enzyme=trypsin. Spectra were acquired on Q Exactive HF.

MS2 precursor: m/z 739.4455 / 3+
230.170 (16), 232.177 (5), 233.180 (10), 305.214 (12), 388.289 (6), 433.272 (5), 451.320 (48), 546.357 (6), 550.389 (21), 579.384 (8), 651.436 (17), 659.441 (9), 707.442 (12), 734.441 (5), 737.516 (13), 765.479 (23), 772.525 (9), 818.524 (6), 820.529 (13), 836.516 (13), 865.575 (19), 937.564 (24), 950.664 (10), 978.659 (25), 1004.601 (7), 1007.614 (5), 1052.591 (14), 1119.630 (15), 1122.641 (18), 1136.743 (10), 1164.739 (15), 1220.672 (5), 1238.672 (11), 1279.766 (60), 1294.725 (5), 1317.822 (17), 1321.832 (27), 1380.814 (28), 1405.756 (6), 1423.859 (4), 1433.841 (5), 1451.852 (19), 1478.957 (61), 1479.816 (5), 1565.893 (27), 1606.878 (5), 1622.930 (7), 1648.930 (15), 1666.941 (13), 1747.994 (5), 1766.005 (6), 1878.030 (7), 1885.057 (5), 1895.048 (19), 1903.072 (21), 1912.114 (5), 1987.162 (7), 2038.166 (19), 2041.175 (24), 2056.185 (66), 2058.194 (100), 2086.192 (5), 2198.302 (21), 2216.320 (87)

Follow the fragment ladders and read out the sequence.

The precursor appears at m/z 739.4455 with charge 3+; its neutral mass is 2215.315 Da.

y ladder, starting at 19.018 for water plus a proton, read from the C-terminus:
y1 451.320: +432.302 = K(+304.21)
y2 550.389: +99.069 = V
y3 651.436: +101.047 = T
y4 765.479: +114.043 = N
y5 836.516: +71.037 = A
y6 937.564: +101.048 = T
y7 1052.591: +115.027 = D
y8 1238.672: +186.081 = W
y10 1479.816: +241.144 = a gap that may be L/I + Q (this step gives no order)
Delta mass, final y ion to intact peptide (MH+): 736.51 = K(+304.21) with the terminal +304.21

Reading the b ions from the N-terminus, with a proton (1.007) as the start:
b1 737.516: +736.509 = K(+304.21) with the terminal +304.21
b2 865.575: +128.059 = Q
b3 978.659: +113.084 = L/I
b4 1164.739: +186.080 = W
b5 1279.766: +115.027 = D
b6 1380.814: +101.048 = T
b7 1451.852: +71.038 = A
b8 1565.893: +114.041 = N
b9 1666.941: +101.048 = T
b10 1766.005: +99.064 = V
Beyond the last b ion, up to the whole peptide (MH+, less water): 432.31 = K(+304.21)

The peptide that matches is [TMTpro]-K[TMTpro]QLWDTANTVK[TMTpro], with a calculated mass of 2215.315 Da. Telling L from I takes more than these masses.

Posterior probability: 99%
Peak labels: 451.320 [y1], 550.389 [y2], 651.436 [y3], 765.479 [y4], 836.516 [y5], 937.564 [y6], 1052.591 [y7], 1238.672 [y8], 1479.816 [y10], 737.516 [b1], 865.575 [b2], 978.659 [b3], 1164.739 [b4], 1279.766 [b5], 1380.814 [b6], 1451.852 [b7], 1565.893 [b8], 1666.941 [b9], 1766.005 [b10], 1433.841 [b7-H2O], 1648.930 [b9-H2O], 1747.994 [b10-H2O], 950.664 [a3], 1136.743 [a4], 1423.859 [a7], 2216.320 [precursor], 305.214 [tag ion]